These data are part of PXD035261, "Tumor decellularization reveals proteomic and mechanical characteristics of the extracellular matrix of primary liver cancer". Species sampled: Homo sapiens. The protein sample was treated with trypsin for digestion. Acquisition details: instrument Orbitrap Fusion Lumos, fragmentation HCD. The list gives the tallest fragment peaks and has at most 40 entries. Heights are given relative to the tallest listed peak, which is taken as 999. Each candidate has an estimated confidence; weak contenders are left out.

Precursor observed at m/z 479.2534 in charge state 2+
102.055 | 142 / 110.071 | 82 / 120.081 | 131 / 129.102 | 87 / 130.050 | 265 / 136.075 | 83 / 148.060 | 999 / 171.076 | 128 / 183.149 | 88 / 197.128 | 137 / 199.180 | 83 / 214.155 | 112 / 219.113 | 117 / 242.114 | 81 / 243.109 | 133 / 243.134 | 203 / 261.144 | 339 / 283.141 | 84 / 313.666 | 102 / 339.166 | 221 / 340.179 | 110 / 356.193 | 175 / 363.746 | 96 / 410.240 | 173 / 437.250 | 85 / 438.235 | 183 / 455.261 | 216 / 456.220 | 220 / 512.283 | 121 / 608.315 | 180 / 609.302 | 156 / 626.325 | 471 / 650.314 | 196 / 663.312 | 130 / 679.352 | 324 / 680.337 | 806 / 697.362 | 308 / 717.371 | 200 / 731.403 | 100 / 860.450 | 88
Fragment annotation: 148.06: y1+ +E | 261.14: y2+ +L | 356.19: b3+ +QIN | 455.26: b4+ +V | 512.28: b5+ +G | 626.33: b6+ +N | 697.36: b7+ +A | 130.05: y1-H2O+ | 243.13: y2-H2O+ | 339.17: b3-NH3+ | 437.25: b4-H2O+ | 438.24: b4-NH3+ | 608.32: b6-H2O+ | 609.30: b6-NH3+ | 679.35: b7-H2O+ | 680.34: b7-NH3+ | 214.16: a2+ | 243.11: int. GNA | 102.06: immonium E
Suggested sequence: QINVGNALE (confidence 99%)
Mods: none | Elemental formula: C40H68N12O15 | Monoisotopic mass: 956.4927 Da | Taxon: Homo sapiens | Neutral mass: 956.492 Da | Cleavage: one end was not made by the enzyme